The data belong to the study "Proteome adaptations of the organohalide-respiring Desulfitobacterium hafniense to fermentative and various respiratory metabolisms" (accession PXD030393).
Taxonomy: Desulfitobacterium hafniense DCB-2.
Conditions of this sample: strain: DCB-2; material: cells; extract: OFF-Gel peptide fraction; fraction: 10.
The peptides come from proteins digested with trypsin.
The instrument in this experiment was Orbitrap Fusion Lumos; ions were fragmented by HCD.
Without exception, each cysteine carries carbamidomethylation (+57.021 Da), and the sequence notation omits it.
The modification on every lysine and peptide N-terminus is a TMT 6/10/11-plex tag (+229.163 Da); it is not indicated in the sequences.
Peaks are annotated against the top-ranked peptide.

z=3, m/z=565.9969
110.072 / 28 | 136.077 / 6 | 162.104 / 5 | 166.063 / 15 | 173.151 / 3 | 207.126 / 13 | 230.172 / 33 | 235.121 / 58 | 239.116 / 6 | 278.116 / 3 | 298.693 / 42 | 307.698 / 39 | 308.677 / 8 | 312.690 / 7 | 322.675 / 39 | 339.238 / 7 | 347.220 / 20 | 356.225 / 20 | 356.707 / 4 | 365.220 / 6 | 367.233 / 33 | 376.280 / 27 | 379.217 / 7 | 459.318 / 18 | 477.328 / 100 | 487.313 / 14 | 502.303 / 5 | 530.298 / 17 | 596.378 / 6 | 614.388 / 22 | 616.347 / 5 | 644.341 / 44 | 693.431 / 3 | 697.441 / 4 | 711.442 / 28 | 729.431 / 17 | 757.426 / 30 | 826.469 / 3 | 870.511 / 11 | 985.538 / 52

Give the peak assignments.
m/z 376.280: y1 +K
m/z 477.328: y2 +T
m/z 614.388: y3 +H
m/z 307.698: y3++
m/z 711.442: y4 +P
m/z 356.225: y4++
m/z 826.469: y5 +D
m/z 367.233: b1 +H
m/z 530.298: b2 +Y
m/z 644.341: b3 +N
m/z 322.675: b3++
m/z 757.426: b4 +L
m/z 379.217: b4++
m/z 870.511: b5 +I
m/z 985.538: b6 +D
m/z 459.318: y2-H2O
m/z 596.378: y3-H2O
m/z 298.693: y3-H2O++
m/z 693.431: y4-H2O
m/z 347.220: y4-H2O++
m/z 339.238: a1
m/z 502.303: a2
m/z 616.347: a3
m/z 729.431: a4
m/z 207.126: PH-CO internal
m/z 235.121: PH internal
m/z 239.116: HT internal
m/z 278.116: YN internal
m/z 110.072: imm H
m/z 136.077: imm Y
m/z 230.172: cleaved tag

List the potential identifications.
HYNLIDPHTK - 0.99

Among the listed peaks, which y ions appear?
y1, y2, y3, y4 and y5.

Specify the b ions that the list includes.
b1, b2, b3, b4, b5 and b6.

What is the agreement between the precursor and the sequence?
The error is +10.5 ppm relative to the theoretical m/z of 565.9909.

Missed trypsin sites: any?
Missed sites: 0.